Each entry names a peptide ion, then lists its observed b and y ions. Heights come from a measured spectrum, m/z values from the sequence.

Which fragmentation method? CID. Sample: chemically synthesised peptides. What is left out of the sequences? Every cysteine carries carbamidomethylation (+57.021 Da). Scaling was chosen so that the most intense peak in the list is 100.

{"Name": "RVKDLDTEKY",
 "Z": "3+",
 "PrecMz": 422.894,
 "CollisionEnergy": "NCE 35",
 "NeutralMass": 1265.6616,
 "x": [128.592, 182.081, 192.640, 220.113, 250.153, 256.177, 270.637, 306.695, 310.176, 328.150, 364.208, 384.272, 384.692, 414.732, 439.219, 442.206, 479.254, 499.299, 506.253, 540.266, 543.301, 555.787, 612.383, 655.293, 727.410, 768.377, 828.457, 883.404, 957.500, 1011.499],
 "rel_int": [1, 33, 1, 1, 13, 5, 2, 21, 13, 4, 42, 18, 18, 25, 4, 1, 10, 25, 1, 31, 100, 1, 5, 22, 6, 3, 2, 1, 13, 1],
 "ann": ["b(2)^2+", "y(1)", "b(3)^2+", "y(3)^2+", "b(4)^2+", "b(2)", "y(4)^2+", "b(5)^2+", "y(2)", "y(5)^2+", "b(6)^2+", "b(3)", "y(6)^2+", "b(7)^2+", "y(3)", "y(7)^2+", "b(8)^2+", "b(4)", "y(8)^2+", "y(4)", "b(9)^2+", "y(9)^2+", "b(5)", "y(5)", "b(6)", "y(6)", "b(7)", "y(7)", "b(8)", "y(8)"]}

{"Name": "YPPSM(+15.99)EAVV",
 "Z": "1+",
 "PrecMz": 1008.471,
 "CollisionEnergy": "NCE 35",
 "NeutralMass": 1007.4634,
 "x": [288.192, 358.176, 417.234, 445.208, 564.270, 592.244, 721.286, 748.355, 792.323, 845.407, 891.392],
 "rel_int": [1, 1, 1, 2, 2, 3, 10, 10, 21, 13, 100],
 "ann": ["y(3)", "b(3)", "y(4)", "b(4)", "y(5)", "b(5)", "b(6)", "y(7)", "b(7)", "y(8)", "b(8)"]}

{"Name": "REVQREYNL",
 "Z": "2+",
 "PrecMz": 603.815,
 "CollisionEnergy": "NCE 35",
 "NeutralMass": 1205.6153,
 "x": [246.145, 257.143, 286.151, 335.193, 385.219, 399.714, 409.208, 461.243, 481.246, 513.278, 669.379, 694.352, 798.422, 822.410, 921.479, 961.485, 1050.521],
 "rel_int": [10, 1, 25, 34, 51, 100, 2, 1, 29, 42, 10, 17, 1, 10, 55, 4, 37],
 "ann": ["y(2)", "b(4)^2+", "b(2)", "b(5)^2+", "b(3)", "b(6)^2+", "y(3)", "y(7)^2+", "b(7)^2+", "b(4)", "b(5)", "y(5)", "b(6)", "y(6)", "y(7)", "b(7)", "y(8)"]}

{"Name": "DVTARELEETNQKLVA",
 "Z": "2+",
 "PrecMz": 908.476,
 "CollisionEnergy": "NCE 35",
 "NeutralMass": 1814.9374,
 "x": [302.207, 316.150, 387.187, 430.302, 516.272, 522.254, 543.289, 558.361, 572.778, 572.814, 629.799, 637.335, 672.331, 672.404, 693.828, 715.386, 750.904, 757.876, 773.452, 785.415, 801.428, 814.418, 850.963, 863.952, 902.494, 914.458, 1031.537, 1043.500, 1144.548, 1144.621, 1258.591, 1273.663, 1386.650, 1429.765, 1500.802, 1514.745, 1601.849],
 "rel_int": [1, 1, 1, 2, 1, 1, 3, 1, 1, 1, 1, 1, 5, 5, 7, 1, 2, 9, 4, 19, 5, 91, 20, 100, 1, 17, 2, 23, 19, 19, 11, 1, 25, 1, 1, 4, 1],
 "ann": ["y(3)", "b(3)", "b(4)", "y(4)", "y(9)^2+", "b(9)^2+", "b(5)", "y(5)", "b(10)^2+", "y(10)^2+", "b(11)^2+", "y(11)^2+", "b(6)", "y(6)", "b(12)^2+", "y(12)^2+", "y(13)^2+", "b(13)^2+", "y(7)", "b(7)", "y(14)^2+", "b(14)^2+", "y(15)^2+", "b(15)^2+", "y(8)", "b(8)", "y(9)", "b(9)", "b(10)", "y(10)", "b(11)", "y(11)", "b(12)", "y(12)", "y(13)", "b(13)", "y(14)"]}

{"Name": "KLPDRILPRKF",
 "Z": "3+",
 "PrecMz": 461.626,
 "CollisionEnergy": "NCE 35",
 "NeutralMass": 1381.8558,
 "x": [147.594, 166.086, 170.123, 242.186, 274.171, 294.181, 305.687, 330.713, 362.229, 418.771, 450.282, 454.266, 465.306, 467.298, 522.819, 545.348, 547.335, 571.346, 609.396, 610.367, 660.419, 723.451, 773.503, 836.535, 929.604],
 "rel_int": [1, 1, 1, 2, 1, 1, 1, 1, 1, 1, 4, 1, 5, 1, 1, 3, 2, 100, 2, 2, 1, 1, 1, 1, 1],
 "ann": ["y(2)^2+", "y(1)", "b(3)^2+", "b(2)", "y(4)^2+", "y(2)", "b(5)^2+", "y(5)^2+", "b(6)^2+", "b(7)^2+", "y(3)", "b(4)", "y(7)^2+", "b(8)^2+", "y(8)^2+", "b(9)^2+", "y(4)", "y(9)^2+", "b(10)^2+", "b(5)", "y(5)", "b(6)", "y(6)", "b(7)", "y(7)"]}

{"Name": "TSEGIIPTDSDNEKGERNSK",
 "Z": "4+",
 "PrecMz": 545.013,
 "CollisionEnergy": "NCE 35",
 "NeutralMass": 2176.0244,
 "x": [168.768, 189.087, 211.782, 230.789, 234.145, 252.648, 273.487, 316.502, 317.169, 318.130, 345.680, 354.516, 375.151, 392.858, 409.728, 421.869, 460.211, 488.235, 493.894, 504.289, 526.245, 531.270, 588.784, 601.319, 601.634, 610.622, 620.641, 632.300, 633.331, 648.636, 677.647, 689.813, 690.353, 698.372, 740.337, 772.857, 788.864, 799.420, 818.448, 837.379, 845.406, 914.447, 915.429, 930.458, 1061.533, 1116.505],
 "rel_int": [1, 8, 1, 1, 1, 1, 1, 1, 1, 2, 1, 1, 1, 1, 2, 3, 4, 12, 3, 1, 100, 4, 1, 10, 10, 1, 43, 4, 1, 1, 1, 9, 9, 1, 9, 1, 95, 1, 1, 1, 9, 1, 1, 2, 1, 1],
 "ann": ["y(4)^3+", "b(2)", "y(5)^3+", "y(6)^3+", "y(2)", "y(4)^2+", "y(7)^3+", "y(8)^3+", "y(5)^2+", "b(3)", "y(6)^2+", "y(9)^3+", "b(4)", "y(10)^3+", "y(7)^2+", "y(11)^3+", "y(12)^3+", "b(5)", "y(13)^3+", "y(4)", "y(14)^3+", "y(9)^2+", "y(10)^2+", "b(6)", "y(16)^3+", "b(17)^3+", "y(17)^3+", "y(11)^2+", "y(5)", "b(18)^3+", "b(19)^3+", "y(12)^2+", "y(6)", "b(7)", "y(13)^2+", "b(15)^2+", "y(14)^2+", "b(8)", "y(7)", "b(16)^2+", "y(15)^2+", "b(9)", "b(17)^2+", "y(17)^2+", "y(9)", "b(11)"]}

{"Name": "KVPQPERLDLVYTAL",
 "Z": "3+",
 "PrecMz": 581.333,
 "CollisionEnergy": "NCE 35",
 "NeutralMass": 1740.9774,
 "x": [203.139, 227.145, 228.171, 304.187, 325.223, 340.192, 418.243, 453.282, 467.250, 474.785, 532.298, 532.311, 550.335, 566.318, 588.840, 638.375, 645.359, 679.377, 679.403, 709.388, 719.906, 757.914, 770.430, 805.949, 835.478, 1063.589, 1063.615, 1176.674, 1275.742],
 "rel_int": [2, 1, 1, 2, 1, 1, 1, 1, 4, 1, 86, 86, 1, 1, 1, 15, 1, 1, 1, 1, 14, 1, 26, 100, 1, 1, 1, 1, 1],
 "ann": ["y(2)", "b(4)^2+", "b(2)", "y(3)", "b(3)", "b(6)^2+", "b(7)^2+", "b(4)", "y(4)", "b(8)^2+", "b(9)^2+", "y(9)^2+", "b(5)", "y(5)", "b(10)^2+", "b(11)^2+", "y(11)^2+", "b(6)", "y(6)", "y(12)^2+", "b(12)^2+", "y(13)^2+", "b(13)^2+", "b(14)^2+", "b(7)", "b(9)", "y(9)", "b(10)", "b(11)"]}

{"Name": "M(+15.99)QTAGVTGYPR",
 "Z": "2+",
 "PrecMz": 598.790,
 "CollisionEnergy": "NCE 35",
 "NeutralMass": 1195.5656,
 "x": [175.119, 272.172, 276.101, 297.156, 346.690, 375.201, 377.149, 435.235, 448.186, 461.243, 492.257, 525.272, 593.304, 604.276, 692.373, 705.324, 749.394, 762.345, 820.431, 921.479, 925.408, 1022.461, 1049.537],
 "rel_int": [2, 53, 49, 1, 1, 2, 27, 14, 19, 1, 43, 1, 89, 1, 15, 14, 100, 6, 80, 99, 34, 2, 3],
 "ann": ["y(1)", "y(2)", "b(2)", "y(5)^2+", "y(6)^2+", "y(7)^2+", "b(3)", "y(3)", "b(4)", "y(9)^2+", "y(4)", "y(10)^2+", "y(5)", "b(6)", "y(6)", "b(7)", "y(7)", "b(8)", "y(8)", "y(9)", "b(9)", "b(10)", "y(10)"]}

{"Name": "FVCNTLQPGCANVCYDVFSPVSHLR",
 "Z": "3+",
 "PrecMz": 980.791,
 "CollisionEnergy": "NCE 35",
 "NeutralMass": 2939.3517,
 "x": [288.203, 306.185, 354.711, 407.175, 425.262, 512.294, 521.218, 521.296, 578.809, 611.362, 622.265, 660.341, 708.415, 735.349, 740.356, 789.890, 795.447, 863.408, 882.430, 942.516, 960.461, 962.446, 990.956, 1017.482, 1039.483, 1041.584, 1103.512, 1156.611, 1160.054, 1177.513, 1210.578, 1248.550, 1267.599, 1319.674, 1347.615, 1362.593, 1383.627, 1461.661, 1479.705, 1578.773, 1621.692, 1692.816, 1784.755, 1899.782, 1980.906, 1998.851],
 "rel_int": [1, 1, 1, 1, 1, 1, 1, 1, 1, 1, 2, 1, 2, 3, 1, 1, 2, 9, 2, 2, 1, 2, 1, 1, 100, 1, 16, 1, 14, 1, 4, 1, 6, 1, 6, 1, 1, 1, 1, 1, 1, 1, 1, 1, 1, 1],
 "ann": ["y(2)", "y(5)^2+", "y(6)^2+", "b(3)", "y(3)", "y(4)", "b(4)", "y(9)^2+", "y(10)^2+", "y(5)", "b(5)", "y(11)^2+", "y(6)", "b(6)", "y(12)^2+", "y(13)^2+", "y(7)", "b(7)", "y(15)^2+", "y(8)", "b(8)", "y(16)^2+", "y(17)^2+", "b(9)", "y(18)^2+", "y(9)", "y(19)^2+", "y(10)", "y(20)^2+", "b(10)", "y(21)^2+", "b(11)", "y(22)^2+", "y(11)", "y(23)^2+", "b(12)", "b(24)^2+", "b(13)", "y(12)", "y(13)", "b(14)", "y(14)", "b(15)", "b(16)", "y(17)", "b(17)"]}

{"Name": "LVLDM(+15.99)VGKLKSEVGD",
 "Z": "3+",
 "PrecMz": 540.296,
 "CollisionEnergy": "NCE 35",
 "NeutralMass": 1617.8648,
 "x": [191.066, 213.160, 290.135, 317.656, 326.244, 374.198, 419.177, 438.245, 441.271, 466.756, 493.291, 506.209, 516.290, 557.339, 588.306, 589.808, 600.855, 634.304, 647.321, 665.376, 687.375, 703.863, 714.910, 743.421, 744.396, 747.388, 753.398, 872.491, 875.483, 932.505, 985.575, 1031.573, 1113.670, 1178.609],
 "rel_int": [1, 9, 1, 1, 1, 1, 1, 1, 1, 1, 1, 1, 1, 1, 1, 2, 1, 1, 8, 3, 1, 100, 17, 15, 5, 1, 8, 1, 1, 1, 1, 1, 1, 1],
 "ann": ["y(2)", "b(2)", "y(3)", "y(6)^2+", "b(3)", "y(7)^2+", "y(4)", "y(8)^2+", "b(4)", "y(9)^2+", "b(9)^2+", "y(5)", "y(10)^2+", "b(10)^2+", "b(5)", "y(11)^2+", "b(11)^2+", "y(6)", "y(12)^2+", "b(12)^2+", "b(6)", "y(13)^2+", "b(13)^2+", "b(14)^2+", "b(7)", "y(7)", "y(14)^2+", "b(8)", "y(8)", "y(9)", "b(9)", "y(10)", "b(10)", "y(11)"]}

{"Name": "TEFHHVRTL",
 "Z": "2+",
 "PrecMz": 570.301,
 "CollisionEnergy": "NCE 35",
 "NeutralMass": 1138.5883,
 "x": [231.098, 233.150, 244.663, 258.116, 313.193, 376.180, 378.166, 381.722, 389.251, 454.230, 455.256, 488.319, 504.754, 515.225, 519.778, 625.378, 652.284, 751.352, 762.437, 907.453, 909.505, 1008.501, 1038.548],
 "rel_int": [13, 3, 1, 4, 7, 2, 4, 47, 36, 27, 72, 58, 28, 27, 6, 100, 16, 25, 30, 1, 13, 1, 1],
 "ann": ["b(2)", "y(2)", "y(4)^2+", "b(4)^2+", "y(5)^2+", "b(6)^2+", "b(3)", "y(6)^2+", "y(3)", "b(7)^2+", "y(7)^2+", "y(4)", "b(8)^2+", "b(4)", "y(8)^2+", "y(5)", "b(5)", "b(6)", "y(6)", "b(7)", "y(7)", "b(8)", "y(8)"]}